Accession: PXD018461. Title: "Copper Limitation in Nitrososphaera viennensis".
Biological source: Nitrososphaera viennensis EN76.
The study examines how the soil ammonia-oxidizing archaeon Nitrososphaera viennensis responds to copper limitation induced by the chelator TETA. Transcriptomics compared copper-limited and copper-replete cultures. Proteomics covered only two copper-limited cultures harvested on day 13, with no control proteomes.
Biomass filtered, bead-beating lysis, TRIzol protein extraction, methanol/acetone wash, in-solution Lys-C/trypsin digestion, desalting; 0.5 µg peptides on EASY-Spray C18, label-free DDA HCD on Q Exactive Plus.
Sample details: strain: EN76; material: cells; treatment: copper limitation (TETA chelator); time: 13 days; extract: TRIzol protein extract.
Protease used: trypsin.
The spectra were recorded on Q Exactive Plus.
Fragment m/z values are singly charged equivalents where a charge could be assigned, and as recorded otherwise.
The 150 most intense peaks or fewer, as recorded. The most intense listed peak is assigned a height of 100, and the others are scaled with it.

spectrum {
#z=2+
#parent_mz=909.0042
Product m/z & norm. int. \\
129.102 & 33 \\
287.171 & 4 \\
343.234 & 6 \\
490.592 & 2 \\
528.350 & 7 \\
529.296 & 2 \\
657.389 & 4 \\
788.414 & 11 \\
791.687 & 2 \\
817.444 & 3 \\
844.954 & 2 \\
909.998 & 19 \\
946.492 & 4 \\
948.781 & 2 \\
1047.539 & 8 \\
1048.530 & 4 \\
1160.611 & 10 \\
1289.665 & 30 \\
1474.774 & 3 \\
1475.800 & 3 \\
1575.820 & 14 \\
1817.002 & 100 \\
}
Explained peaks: 817.44 y7, 946.49 y8, 1047.54 y9, 1160.61 y10, 1289.67 y11, 1474.77 y13, 1575.82 y14, 788.41 y14(2+), 844.95 y15(2+), 343.23 b3, 528.35 b5, 657.39 b6, 1817.00 prec, 287.17 int TGK
Top candidate: KITGKELTELEELSAR (99%)
PTMs: none
Chemical formula: C78H137N21O28
Monoisotopic mass: 1815.9942 Da
Cleavages seen: 8 of 15
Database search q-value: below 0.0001